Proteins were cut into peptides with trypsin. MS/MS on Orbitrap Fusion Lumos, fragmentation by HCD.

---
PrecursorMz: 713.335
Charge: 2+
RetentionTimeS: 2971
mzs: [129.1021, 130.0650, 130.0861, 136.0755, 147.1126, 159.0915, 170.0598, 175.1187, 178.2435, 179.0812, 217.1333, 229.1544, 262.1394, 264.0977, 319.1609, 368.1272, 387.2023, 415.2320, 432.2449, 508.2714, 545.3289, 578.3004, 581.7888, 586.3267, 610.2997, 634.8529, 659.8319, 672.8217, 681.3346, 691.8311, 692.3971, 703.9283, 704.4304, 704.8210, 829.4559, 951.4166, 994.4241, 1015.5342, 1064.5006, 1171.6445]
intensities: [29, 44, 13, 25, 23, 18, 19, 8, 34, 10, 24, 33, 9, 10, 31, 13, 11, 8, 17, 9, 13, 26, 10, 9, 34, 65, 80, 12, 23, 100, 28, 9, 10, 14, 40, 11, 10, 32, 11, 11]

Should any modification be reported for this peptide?
Yes, it carries carbamylation on the N-terminus and oxidation on M3.

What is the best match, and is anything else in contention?
(+43.01)-YGM(+15.99)WHFLLGDK
Estimated probability: 0.85
Close rivals: none of these - 0.15

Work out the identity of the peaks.
y7 (829.4559) | y10 2+ (610.2997) | y8 (1015.5342) | y3 (319.1609) | y1-H2O (129.1021) | y6 (692.3971) | y10-CH4SO 2+ (578.3004) | Y immonium (136.0755) | precursor-CH4SO 2+ (681.3346) | y1 (147.1126) | W immonium (159.0915) | y4 (432.2449) | precursor-NH3 2+ (704.8210) | y5 (545.3289) | y1-NH3 (130.0861) | b2 (264.0977) | b7 (994.4241) | y9 2+ (581.7888) | a1 (179.0812) | y8 2+ (508.2714) | y2 (262.1394) | y7 2+ (415.2320)

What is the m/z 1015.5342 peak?
m/z: 1015.5342 | Ion: y8 | Description: the last 8 residues (WHFLLGDK), charge 1+

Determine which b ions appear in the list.
b2 and b7.

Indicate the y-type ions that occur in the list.
y1, y2, y3, y4, y5, y6, y7, y8, y9 and y10.